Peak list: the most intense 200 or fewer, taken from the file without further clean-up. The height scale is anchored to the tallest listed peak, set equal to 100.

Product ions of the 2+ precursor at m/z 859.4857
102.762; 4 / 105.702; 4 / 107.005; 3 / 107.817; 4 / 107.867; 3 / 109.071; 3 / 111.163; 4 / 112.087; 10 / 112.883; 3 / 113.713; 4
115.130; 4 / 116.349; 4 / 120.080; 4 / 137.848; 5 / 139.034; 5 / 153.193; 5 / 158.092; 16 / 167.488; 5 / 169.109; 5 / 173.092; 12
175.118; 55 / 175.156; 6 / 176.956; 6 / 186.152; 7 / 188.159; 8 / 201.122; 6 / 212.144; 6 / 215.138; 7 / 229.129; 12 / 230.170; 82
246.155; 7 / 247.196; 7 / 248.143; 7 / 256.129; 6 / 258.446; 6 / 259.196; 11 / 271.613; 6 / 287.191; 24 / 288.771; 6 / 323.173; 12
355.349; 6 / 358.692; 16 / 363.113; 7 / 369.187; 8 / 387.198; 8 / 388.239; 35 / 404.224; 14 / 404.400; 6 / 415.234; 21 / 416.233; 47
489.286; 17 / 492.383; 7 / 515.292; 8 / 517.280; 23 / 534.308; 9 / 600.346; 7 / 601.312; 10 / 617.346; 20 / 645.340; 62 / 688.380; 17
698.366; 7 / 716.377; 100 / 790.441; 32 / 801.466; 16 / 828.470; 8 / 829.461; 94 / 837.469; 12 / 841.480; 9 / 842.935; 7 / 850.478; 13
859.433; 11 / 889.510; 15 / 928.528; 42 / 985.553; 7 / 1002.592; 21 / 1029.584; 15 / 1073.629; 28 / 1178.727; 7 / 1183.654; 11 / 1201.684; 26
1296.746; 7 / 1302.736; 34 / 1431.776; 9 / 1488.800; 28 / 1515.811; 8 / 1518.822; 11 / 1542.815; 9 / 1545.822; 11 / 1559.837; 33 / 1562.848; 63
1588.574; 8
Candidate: (+229.16)-GETQALVTATLGTAR
Confidence: almost certain, 99%
PTMs: a TMT 6/10/11-plex tag on the N-terminus; Chemical formula: C70[13C]4H129N20[15N]O25; Calculated mass: 1716.9573 Da; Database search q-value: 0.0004; Order not shown by the fragments: A9-L11, G12-T13
Marked peaks: imm(R-NH3) at 112.087; y1-NH3 at 158.092; int TA at 173.092; y1 at 175.118; int VT at 201.122; int TL at 215.138; y2-NH3 at 229.129; tag ion at 230.170; y2 at 246.155; a1 at 259.196; b1 at 287.191; y4-NH3 at 387.198; a2 at 388.239; y4 at 404.224; b2 at 416.233; a3 at 489.286; b3 at 517.280; y6-H2O at 600.346; a4 at 617.346; b4 at 645.340; a5 at 688.380; b5-H2O at 698.366; b5 at 716.377; y8 at 790.441; a6 at 801.466; b6 at 829.461; parent-H2O^2 at 850.478; y9 at 889.510; b7 at 928.528; y10 at 1002.592; b8 at 1029.584; y11 at 1073.629; b10-H2O at 1183.654; y13 at 1302.736; y14 at 1431.776

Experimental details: Digestion protease: trypsin. The instrument in this experiment was Orbitrap Fusion Lumos.